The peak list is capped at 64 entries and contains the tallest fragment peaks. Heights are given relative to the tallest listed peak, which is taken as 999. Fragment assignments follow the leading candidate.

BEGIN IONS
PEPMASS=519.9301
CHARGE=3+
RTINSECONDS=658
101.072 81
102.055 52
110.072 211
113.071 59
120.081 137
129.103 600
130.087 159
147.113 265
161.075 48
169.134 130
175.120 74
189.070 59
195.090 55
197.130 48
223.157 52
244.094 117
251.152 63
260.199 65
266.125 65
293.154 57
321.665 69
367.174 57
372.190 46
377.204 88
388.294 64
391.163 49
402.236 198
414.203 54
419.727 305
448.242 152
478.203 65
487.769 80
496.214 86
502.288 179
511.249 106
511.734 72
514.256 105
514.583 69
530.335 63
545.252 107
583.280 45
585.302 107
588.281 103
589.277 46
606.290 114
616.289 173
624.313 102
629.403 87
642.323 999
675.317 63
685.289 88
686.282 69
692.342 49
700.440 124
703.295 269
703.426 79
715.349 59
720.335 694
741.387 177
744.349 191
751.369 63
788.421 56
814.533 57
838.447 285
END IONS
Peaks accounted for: 102.055 (Imm-E), 110.072 (Imm-H), 113.071 (b2-H2O²⁺), 120.081 (Imm-F), 129.103 (y1-H2O), 130.087 (y1-NH3), 147.113 (y1), 169.134 (internal PV-CO), 195.090 (internal GH), 197.130 (internal PV), 244.094 (internal NE), 266.125 (internal GHA), 293.154 (y5²⁺), 321.665 (y6²⁺), 367.174 (internal GHAT), 372.190 (b3), 377.204 (y3), 391.163 (internal NEF), 419.727 (y8²⁺), 448.242 (y4), 514.256 (p-NH3³⁺), 585.302 (y5), 588.281 (b5-H2O), 606.290 (b5), 624.313 (y6-H2O), 642.323 (y6), 692.342 (a6), 715.349 (y13²⁺), 720.335 (b6), 741.387 (y7), 838.447 (y8)
Putative IDs:
* KNEFSNPVGHATEK | 0.99
Modifications: none | Elemental formula: C67H104N20O23 | Precursor mass error: +6.5 ppm | Intensity explained: 65% | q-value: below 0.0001 | Protein match: RsbT co-antagonist protein RsbRD N-terminal domain-containing protein (Dvul_1774, A0A0H3AAW8) | Residues: 42-55 | Species: Nitratidesulfovibrio vulgaris | Residues the ladder does not order: N2-E3, F4-S5, T12-E13
Likely interfering peptide: RMAEGAQLAVKPSAK/3 at m/z 519.63, with 402.236 (y4), 530.335 (y5), 545.252 (b5), 616.289 (b6), 629.403 (y6), 700.440 (y7), 744.349 (b7)

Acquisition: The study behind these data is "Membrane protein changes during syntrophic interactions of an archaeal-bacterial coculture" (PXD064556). Species in the dataset: Nitratidesulfovibrio vulgaris str. Hildenborough and Methanococcus maripaludis S2. Recorded for this sample: material: whole cells; medium: CCMA medium, anaerobic, 37 °C; time: stationary phase. Protease: trypsin. The measurements used Orbitrap Exploris 480 as the mass spectrometer and HCD for fragmentation.